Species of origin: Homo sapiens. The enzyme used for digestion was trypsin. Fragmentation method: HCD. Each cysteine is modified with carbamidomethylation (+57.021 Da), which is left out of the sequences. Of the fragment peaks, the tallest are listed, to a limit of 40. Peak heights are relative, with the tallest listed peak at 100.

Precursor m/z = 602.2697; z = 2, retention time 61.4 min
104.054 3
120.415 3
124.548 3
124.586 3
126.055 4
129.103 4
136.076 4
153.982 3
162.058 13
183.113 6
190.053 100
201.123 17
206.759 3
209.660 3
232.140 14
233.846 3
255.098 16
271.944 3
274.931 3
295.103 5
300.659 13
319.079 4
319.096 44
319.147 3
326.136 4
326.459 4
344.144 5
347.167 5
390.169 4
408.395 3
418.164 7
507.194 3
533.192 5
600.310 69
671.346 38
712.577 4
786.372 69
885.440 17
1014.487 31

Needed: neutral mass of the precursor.
Computed: 1202.525 Da. Method: (m/z − 1.00728) × 2.

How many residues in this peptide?
A total of 11 residues.

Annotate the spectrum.
104.054	Imm-M
162.058	a1
190.053	b1
232.140	y2
255.098	b2-CH4SO
300.659	y6 2+
319.096	b2
326.136	int. EVD-H2O
344.144	int. EVD
347.167	y3
390.169	a3
418.164	b3
533.192	b4
600.310	y6
671.346	y7
786.372	y8
885.440	y9
1014.487	y10

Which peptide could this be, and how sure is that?
(+42.01)-M(+15.99)EVDAPGVDGR
Assignment confidence: confident
Lower-ranked matches: none found

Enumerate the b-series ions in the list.
b1, b2, b3 and b4.

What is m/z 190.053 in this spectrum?
Assignment for m/z 190.053: b1, i.e. the first residue (M), charge 1+.